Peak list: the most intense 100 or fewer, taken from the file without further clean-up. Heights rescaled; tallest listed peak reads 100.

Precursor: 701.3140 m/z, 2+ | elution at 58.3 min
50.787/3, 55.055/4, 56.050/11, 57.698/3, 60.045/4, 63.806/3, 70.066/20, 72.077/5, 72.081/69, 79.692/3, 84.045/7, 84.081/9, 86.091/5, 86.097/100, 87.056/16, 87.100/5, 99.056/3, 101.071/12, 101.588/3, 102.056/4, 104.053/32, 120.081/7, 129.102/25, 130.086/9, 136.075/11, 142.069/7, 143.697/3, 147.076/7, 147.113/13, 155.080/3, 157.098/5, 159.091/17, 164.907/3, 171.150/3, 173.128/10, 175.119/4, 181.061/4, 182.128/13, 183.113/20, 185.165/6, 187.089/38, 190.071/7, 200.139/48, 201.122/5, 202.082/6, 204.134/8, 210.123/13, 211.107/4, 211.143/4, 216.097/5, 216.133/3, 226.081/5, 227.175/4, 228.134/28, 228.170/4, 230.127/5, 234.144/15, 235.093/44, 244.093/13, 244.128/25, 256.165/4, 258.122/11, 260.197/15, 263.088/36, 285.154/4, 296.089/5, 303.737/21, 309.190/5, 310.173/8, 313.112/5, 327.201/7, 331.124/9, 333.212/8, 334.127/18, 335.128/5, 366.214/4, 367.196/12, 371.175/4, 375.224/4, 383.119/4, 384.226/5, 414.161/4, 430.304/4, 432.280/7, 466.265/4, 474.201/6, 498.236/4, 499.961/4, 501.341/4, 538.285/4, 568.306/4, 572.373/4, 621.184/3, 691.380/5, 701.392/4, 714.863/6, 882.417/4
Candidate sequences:
* MMAWADSAYDIK	99%
Formula: C62H92N14O19S2
Precursor error: +2.1 ppm
Backbone bonds with an ion: 7 of 11
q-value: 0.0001
Protein: UDP-glucose 4-epimerase (FTRO_0070890, A0A3F3H110)
Residues: 151-162
Neutral mass: 1400.613 Da
Stretches of unproven order: A5-A8
Fragment annotation:
- 147.113: y1
- 260.197: y2
- 375.224: y3
- 538.285: y4
- 882.417: y8
- 263.088: b2
- 334.127: b3
- 129.102: y1-H2O
- 130.086: y1-NH3
- 235.093: a2
- 60.045: immonium S
- 84.081: immonium K-NH3
- 86.097: immonium L/I
- 104.053: immonium M
- 136.075: immonium Y
- 159.091: immonium W
- 87.100: immonium L/I M+1
- 335.128: b3 M+1
Likely interfering peptide: QVVGVLDQMVVSK (2+, m/z 701.40): b2 228.134, y2 234.144, b3 327.201, y3 333.212, b4 384.226, y4 432.280, y6 691.380

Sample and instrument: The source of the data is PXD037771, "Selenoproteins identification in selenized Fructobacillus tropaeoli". The sample under study is from Fructobacillus tropaeoli. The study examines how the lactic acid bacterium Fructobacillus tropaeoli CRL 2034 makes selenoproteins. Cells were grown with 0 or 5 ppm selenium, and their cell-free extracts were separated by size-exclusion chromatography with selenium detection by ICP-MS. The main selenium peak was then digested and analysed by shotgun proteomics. Experimental condition: strain: CRL 2034; material: cell-free extract; medium: MRSf; time: 24 h growth; extract: size-exclusion chromatography selenium peak fraction, trypsin digest. Peptides were generated by digestion with trypsin. For these measurements the instrument was Q Exactive HF and fragmentation was done by HCD.